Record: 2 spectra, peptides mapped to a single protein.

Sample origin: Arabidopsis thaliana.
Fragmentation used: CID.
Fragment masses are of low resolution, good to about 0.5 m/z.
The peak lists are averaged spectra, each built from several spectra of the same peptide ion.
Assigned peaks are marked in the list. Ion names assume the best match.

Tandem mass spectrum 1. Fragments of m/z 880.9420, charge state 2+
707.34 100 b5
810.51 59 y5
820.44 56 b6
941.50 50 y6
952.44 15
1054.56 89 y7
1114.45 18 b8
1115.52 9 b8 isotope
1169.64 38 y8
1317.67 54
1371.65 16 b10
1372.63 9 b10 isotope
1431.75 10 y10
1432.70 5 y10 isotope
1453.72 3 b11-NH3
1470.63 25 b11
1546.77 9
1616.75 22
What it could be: {"(+144.10)-ANDFDLMYEQVK(+144.10)": 0.99}

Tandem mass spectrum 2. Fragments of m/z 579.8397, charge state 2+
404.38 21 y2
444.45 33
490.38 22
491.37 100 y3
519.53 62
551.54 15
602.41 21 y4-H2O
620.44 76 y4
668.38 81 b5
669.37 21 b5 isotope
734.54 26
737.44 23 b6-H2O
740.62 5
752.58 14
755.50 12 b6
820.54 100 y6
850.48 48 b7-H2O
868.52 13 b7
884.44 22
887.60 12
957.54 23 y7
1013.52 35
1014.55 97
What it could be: {"(+144.10)-GHSLESIK(+144.10)": 0.99}

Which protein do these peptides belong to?
Phosphoribulokinase, chloroplastic (At1g32060, P25697).

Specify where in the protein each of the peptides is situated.
ANDFDLMYEQVK (124-135), GHSLESIK (210-217).

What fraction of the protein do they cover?
covered=20; length=395 residues; coverage=5%